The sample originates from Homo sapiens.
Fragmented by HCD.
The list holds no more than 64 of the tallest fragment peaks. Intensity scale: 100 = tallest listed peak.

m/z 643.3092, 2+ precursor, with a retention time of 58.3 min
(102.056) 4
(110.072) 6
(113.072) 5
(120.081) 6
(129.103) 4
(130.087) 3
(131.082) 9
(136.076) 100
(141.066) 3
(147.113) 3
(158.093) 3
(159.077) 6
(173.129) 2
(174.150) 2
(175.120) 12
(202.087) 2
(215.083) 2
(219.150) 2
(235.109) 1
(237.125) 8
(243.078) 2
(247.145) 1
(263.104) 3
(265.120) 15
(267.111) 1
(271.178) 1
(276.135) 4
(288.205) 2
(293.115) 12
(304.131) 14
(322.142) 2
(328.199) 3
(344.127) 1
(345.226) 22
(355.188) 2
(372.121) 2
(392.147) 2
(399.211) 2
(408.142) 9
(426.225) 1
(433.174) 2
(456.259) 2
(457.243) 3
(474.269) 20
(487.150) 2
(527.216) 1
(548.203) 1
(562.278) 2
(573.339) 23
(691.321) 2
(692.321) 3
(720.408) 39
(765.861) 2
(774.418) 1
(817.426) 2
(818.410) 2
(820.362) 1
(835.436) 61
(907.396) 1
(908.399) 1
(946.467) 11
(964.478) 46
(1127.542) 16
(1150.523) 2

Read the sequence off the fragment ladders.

The 2+ precursor ion, m/z 643.3092, has neutral mass 1284.604 Da.

Stepping through the y ions from the C-terminus, beginning from water plus a proton (19.018):
y1 175.120: +156.102 = R
y2 288.205: +113.085 = L/I
y3 345.226: +57.021 = G
y4 474.269: +129.043 = E
y5 573.339: +99.070 = V
y6 720.408: +147.069 = F
y7 835.436: +115.028 = D
y8 964.478: +129.042 = E
y9 1127.542: +163.064 = Y
Intact peptide (MH+) less the final y ion: 158.07 = a gap that could be A + S, or G + T

b ladder from the N-terminus, baseline proton = 1.007:
b2 159.077: +158.070 = a gap that could be A + S, or G + T
b3 322.142: +163.065 = Y

Partial sequence: <gap 158.070>YEDFVEGLR. Read L as L or I.

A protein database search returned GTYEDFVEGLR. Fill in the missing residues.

158.070: GT, 158.069 by calculation
The peptide's calculated mass is 1284.599 Da.

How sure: 99%
Matched peaks: {"immonium E": 102.06, "immonium F": 120.08, "a2": 131.08, "immonium Y": 136.08, "b2-18": 141.07, "y1-17": 158.09, "b2": 159.08, "y1": 175.12, "int(FV-28)": 219.15, "int(DF-28)": 235.11, "int(TY-28)": 237.13, "int(FV)": 247.15, "int(DF)": 263.10, "int(TY)": 265.12, "y2-17": 271.18, "y2": 288.21, "int(YE)": 293.12, "b3-18": 304.13, "b3": 322.14, "y3-17": 328.20, "y3": 345.23, "int(EDF)": 392.15, "int(YED)": 408.14, "b4-18": 433.17, "y4-18": 456.26, "y4-17": 457.24, "y4": 474.27, "b5-18": 548.20, "y5": 573.34, "y6": 720.41, "y7-18": 817.43, "y7-17": 818.41, "y7": 835.44, "y8-18": 946.47, "y8": 964.48, "y9": 1127.54}